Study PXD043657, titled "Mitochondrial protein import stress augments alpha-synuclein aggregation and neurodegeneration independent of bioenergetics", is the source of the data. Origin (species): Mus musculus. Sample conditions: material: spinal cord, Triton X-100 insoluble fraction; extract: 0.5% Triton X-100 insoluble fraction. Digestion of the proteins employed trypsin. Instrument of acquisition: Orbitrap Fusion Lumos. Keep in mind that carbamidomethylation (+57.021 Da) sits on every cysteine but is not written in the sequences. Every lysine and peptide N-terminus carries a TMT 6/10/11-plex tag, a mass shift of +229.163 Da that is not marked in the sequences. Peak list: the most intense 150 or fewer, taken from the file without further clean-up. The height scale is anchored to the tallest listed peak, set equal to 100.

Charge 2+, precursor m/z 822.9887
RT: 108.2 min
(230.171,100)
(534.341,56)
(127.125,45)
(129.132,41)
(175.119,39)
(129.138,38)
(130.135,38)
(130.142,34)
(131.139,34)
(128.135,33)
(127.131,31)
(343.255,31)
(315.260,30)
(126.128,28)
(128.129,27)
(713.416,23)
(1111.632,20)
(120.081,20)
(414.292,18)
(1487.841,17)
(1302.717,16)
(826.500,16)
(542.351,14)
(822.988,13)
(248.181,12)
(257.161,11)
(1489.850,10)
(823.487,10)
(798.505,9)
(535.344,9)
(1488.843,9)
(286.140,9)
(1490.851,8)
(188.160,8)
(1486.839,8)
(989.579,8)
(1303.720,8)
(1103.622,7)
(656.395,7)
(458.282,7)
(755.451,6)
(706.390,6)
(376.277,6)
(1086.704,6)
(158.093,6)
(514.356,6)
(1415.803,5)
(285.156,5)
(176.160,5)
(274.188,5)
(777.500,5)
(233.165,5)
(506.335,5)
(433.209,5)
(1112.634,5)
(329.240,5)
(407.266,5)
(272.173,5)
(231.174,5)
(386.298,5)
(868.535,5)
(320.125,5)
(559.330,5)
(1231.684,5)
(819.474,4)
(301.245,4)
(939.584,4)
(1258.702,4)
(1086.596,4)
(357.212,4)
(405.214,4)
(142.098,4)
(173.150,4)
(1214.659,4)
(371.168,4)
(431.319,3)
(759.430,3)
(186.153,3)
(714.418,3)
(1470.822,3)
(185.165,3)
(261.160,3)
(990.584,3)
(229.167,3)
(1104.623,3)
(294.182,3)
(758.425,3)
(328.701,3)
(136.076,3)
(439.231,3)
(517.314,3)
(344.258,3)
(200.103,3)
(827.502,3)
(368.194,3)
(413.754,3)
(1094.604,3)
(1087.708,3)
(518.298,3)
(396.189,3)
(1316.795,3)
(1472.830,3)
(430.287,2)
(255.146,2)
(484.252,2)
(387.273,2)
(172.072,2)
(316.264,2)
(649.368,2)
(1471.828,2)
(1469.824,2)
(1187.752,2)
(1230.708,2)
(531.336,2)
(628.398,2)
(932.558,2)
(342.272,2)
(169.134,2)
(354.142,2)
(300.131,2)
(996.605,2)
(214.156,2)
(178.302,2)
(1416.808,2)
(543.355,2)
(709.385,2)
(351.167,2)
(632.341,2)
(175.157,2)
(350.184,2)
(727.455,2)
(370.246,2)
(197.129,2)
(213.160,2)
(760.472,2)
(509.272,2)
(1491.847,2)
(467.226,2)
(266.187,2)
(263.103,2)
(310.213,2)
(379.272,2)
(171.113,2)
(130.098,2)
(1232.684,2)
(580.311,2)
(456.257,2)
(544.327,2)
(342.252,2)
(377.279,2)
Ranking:
#1 IAQNGILGDFIVR (99%)
Modifications: only the fixed ones
Cleavages seen: 12 of 12
Assignments:
  120.081 imm F
  126.128 reporter ion
  127.125 reporter ion
  127.131 reporter ion
  128.129 reporter ion
  128.135 reporter ion
  129.132 reporter ion
  129.138 reporter ion
  130.135 reporter ion
  130.142 reporter ion
  131.139 reporter ion
  158.093 y1-NH3
  171.113 int. GI
  172.072 int. NG
  175.119 y1
  185.165 int. IV-CO
  200.103 int. AQ
  213.160 int. IV
  230.171 intact tag
  231.174 intact tag+i
  233.165 int. FI-CO
  257.161 y2-NH3
  261.160 int. FI
  263.103 int. DF
  274.188 y2
  285.156 int. NGI
  286.140 int. LGD
  300.131 int. QNG
  315.260 a1
  316.264 a1+i
  320.125 int. GDF
  343.255 b1
  344.258 b1+i
  370.246 y3-NH3
  371.168 int. AQNG
  386.298 a2
  387.273 y3
  414.292 b2
  433.209 int. LGDF
  514.356 a3
  517.314 y4-NH3
  534.341 y4
  535.344 y4+i
  542.351 b3
  543.355 b3+i
  628.398 a4
  632.341 y5-NH3
  649.368 y5
  656.395 b4
  706.390 y6
  713.416 b5
  714.418 b5+i
  798.505 a6
  819.474 y7
  822.988 p(2+)
  823.487 p(2+)+i
  826.500 b6
  827.502 b6+i
  932.558 y8
  939.584 b7
  989.579 y9
  990.584 y9+i
  996.605 b8
  1086.596 y10-NH3
  1094.604 b9-NH3
  1103.622 y10
  1104.623 y10+i
  1111.632 b9
  1112.634 b9+i
  1214.659 y11-NH3
  1230.708 a10
  1231.684 y11
  1232.684 y11+i
  1258.702 b10
  1302.717 y12
  1303.720 y12+i